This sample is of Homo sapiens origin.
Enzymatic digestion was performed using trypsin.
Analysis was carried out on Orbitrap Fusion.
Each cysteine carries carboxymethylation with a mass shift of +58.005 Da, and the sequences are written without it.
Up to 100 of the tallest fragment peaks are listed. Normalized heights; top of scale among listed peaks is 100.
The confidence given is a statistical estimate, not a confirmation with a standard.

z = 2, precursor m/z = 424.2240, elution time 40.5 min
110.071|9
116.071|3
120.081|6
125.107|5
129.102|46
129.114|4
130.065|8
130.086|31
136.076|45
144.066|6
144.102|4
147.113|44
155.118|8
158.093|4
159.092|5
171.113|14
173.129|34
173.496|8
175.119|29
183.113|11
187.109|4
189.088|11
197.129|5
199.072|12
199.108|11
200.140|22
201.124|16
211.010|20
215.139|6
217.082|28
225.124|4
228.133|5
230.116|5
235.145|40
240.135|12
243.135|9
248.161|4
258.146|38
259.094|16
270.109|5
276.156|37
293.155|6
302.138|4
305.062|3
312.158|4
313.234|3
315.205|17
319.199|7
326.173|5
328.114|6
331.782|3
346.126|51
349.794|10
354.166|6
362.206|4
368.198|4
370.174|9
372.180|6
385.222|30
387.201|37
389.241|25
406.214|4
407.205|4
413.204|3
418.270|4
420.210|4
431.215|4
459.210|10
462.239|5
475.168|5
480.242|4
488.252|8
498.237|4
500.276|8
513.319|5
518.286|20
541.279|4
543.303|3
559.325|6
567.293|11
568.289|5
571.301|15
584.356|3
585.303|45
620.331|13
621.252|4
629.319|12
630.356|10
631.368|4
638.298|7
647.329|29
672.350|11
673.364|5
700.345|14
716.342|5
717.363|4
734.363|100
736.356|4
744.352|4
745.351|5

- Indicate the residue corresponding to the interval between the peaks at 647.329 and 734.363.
  Spacing 87.034 -> serine (S), residue mass 87.032.

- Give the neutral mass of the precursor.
  It comes to 846.433 Da, via (m/z − 1.00728) × 2.

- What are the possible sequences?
  LSEEIEK
Estimated probability: 0.99
Alternatives: none found

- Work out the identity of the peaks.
  734.36: y_6, 346.13: internal SEE, 129.10: y_1-H2O, 147.11: y_1, 258.15: y_2-H2O, 276.16: y_2, 173.13: a_2, 130.09: y_1-NH3, 647.33: y_5, 389.24: y_3, 518.29: y_4, 201.12: b_2, 629.32: y_5-H2O, 183.11: b_2-H2O, 459.21: b_4, 500.28: y_4-H2O, 372.18: internal EEI, 354.17: internal EEI-H2O, 328.11: internal SEE-H2O, 716.34: y_6-H2O, 431.22: a_4, 312.16: b_3-H2O